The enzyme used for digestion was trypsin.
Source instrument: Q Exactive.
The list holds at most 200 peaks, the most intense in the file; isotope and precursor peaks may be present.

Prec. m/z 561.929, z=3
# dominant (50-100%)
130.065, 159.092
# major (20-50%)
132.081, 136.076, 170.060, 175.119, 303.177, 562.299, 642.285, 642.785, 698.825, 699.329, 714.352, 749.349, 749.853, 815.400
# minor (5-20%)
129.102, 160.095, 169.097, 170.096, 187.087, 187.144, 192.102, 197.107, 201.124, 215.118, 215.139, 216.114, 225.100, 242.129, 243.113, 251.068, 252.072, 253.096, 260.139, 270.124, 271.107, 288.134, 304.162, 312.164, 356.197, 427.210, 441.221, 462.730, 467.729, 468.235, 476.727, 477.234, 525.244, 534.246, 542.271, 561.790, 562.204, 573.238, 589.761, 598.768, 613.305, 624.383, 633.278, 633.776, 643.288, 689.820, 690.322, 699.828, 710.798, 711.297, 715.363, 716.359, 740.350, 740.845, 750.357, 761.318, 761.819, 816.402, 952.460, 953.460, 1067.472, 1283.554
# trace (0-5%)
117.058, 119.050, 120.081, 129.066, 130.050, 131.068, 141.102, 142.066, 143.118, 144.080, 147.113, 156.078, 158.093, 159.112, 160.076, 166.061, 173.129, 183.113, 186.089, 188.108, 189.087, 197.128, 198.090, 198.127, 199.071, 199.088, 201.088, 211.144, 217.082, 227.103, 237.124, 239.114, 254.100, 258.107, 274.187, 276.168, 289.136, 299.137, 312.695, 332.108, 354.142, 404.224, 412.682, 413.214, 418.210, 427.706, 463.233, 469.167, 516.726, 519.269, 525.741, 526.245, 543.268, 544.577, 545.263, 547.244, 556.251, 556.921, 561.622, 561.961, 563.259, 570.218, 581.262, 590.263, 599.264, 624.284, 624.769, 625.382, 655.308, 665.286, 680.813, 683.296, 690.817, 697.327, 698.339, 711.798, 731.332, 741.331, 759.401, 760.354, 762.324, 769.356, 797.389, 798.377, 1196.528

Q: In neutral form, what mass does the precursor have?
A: Take the m/z, subtract 1.00728, multiply what remains by 3, and you get 1682.765 Da.

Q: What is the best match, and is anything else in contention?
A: WTLSEDHTTATHER - 99%

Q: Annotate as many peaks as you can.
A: Imm-W at 159.09, y6 at 714.35, y1 at 175.12, y12²⁺ at 698.83, y11²⁺ at 642.29, y7 at 815.40, y11²⁺ M+1 at 642.79, y12²⁺ M+1 at 699.33, y13²⁺ at 749.35, y13²⁺ M+1 at 749.85, y12-H2O²⁺ at 689.82, y11-H2O²⁺ at 633.28, int TL-CO at 187.14, y5 at 613.31, y4 at 542.27, b2 at 288.13, y12-H2O²⁺ M+1 at 690.32, y8 at 952.46, Imm-W M+1 at 160.10, a2 at 260.14, y11-H2O²⁺ M+1 at 633.78, y13-H2O²⁺ at 740.35, y9²⁺ at 534.25, y7 M+1 at 816.40, y3 at 441.22, y11²⁺ M+2 at 643.29, b2-H2O at 270.12, y8-H2O²⁺ at 467.73, int LS at 201.12, y2 at 304.16, int TL at 215.14, y12²⁺ M+2 at 699.83, y13²⁺ M+2 at 750.36, y10-H2O²⁺ at 589.76, y10²⁺ at 598.77, y4-NH3 at 525.24, y8 M+1 at 953.46, y11 at 1283.55, y8-H2O²⁺ M+1 at 468.24, int SE at 217.08, int SE-CO at 189.09, y10-H2O²⁺ M+1 at 590.26, int TL-H2O at 197.13, int SED at 332.11, y7-NH3 at 798.38, int HT at 239.11, y10²⁺ M+1 at 599.26, int LS-CO at 173.13, y7-H2O at 797.39, y10 at 1196.53, y1-NH3 at 158.09, int DHT at 354.14, p-NH3³⁺ at 556.25, b2 M+1 at 289.14, y6-NH3 at 697.33, int SEDH at 469.17, int SE-H2O at 199.07, y4-NH3 M+1 at 526.25, int LS-H2O at 183.11

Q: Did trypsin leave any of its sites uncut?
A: No.